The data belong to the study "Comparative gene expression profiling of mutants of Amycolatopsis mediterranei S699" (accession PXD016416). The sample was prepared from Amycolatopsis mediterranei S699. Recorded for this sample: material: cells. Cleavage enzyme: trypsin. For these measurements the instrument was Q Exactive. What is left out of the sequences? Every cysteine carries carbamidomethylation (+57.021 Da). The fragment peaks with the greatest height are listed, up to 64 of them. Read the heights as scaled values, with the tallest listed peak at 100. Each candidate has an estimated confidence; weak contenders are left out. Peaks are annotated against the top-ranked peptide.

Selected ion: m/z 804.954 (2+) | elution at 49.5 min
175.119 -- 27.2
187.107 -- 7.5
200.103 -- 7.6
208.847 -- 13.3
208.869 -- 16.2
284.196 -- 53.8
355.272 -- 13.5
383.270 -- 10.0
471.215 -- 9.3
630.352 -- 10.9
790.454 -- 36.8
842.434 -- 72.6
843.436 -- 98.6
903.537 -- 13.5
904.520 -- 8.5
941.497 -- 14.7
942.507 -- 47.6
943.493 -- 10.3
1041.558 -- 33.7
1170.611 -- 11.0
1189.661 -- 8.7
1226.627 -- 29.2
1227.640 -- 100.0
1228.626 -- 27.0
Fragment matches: {"y1+": 175.119, "y6+": 630.352, "y8+": 842.434, "y9+": 941.497, "y12+": 1226.627, "b3+": 284.196, "b4+": 383.270, "a4+": 355.272}
Assignment: LGLVGEVVPDAELAAR, good, 90%
Share of listed intensity explained: 34%
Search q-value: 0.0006
Source protein: Enoyl-CoA hydratase (RAM_05390, A0A9R0U6J1)
Position in protein: 180-195
Organism: Amycolatopsis mediterranei
Observed mass: 1607.893 Da
Order not fixed by the main ion series: L1-L3, G5-V7, P9-D10, A11-A15
Likely co-fragmented peptide: AAQAEPGVSGAGGTASAQLGNLAFLR [z=3] - b5+ 471.215, y7+ 790.454, y8+ 903.537, y11+ 1189.661